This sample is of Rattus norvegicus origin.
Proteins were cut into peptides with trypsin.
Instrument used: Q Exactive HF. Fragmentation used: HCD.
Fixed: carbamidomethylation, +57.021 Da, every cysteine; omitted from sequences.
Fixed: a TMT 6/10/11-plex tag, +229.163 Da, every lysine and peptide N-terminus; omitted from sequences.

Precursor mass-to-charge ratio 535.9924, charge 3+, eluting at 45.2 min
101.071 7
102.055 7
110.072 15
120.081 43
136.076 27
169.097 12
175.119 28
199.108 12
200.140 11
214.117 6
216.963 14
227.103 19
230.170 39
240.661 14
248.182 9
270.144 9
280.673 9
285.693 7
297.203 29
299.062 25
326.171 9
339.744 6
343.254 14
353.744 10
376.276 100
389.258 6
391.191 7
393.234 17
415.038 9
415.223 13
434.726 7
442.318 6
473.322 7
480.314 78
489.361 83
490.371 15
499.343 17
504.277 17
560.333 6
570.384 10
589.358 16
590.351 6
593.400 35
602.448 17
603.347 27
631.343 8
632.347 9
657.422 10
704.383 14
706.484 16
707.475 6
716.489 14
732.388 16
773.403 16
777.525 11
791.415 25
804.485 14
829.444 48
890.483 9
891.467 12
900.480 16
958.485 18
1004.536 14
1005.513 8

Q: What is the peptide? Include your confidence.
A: LHLLAPEVLTDR
P(correct): 99%

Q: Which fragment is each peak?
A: imm E (102.055); imm H (110.072); y1 (175.119); cleaved tag (230.170); b2++ (240.661); b3++ (297.203); internal PEV (326.171); b1 (343.254); b4++ (353.744); b5++ (389.258); y3 (391.191); y7++ (415.223); b2 (480.314); y4 (504.277); b3 (593.400); y5 (603.347); b4 (706.484); y6 (732.388); b5 (777.525); y7 (829.444); y8 (900.480)

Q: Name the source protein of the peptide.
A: Transforming, acidic coiled-coil containing protein 2 (Tacc2, A0A0G2K598), residues 1755 to 1766.

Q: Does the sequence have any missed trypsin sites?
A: No site was missed.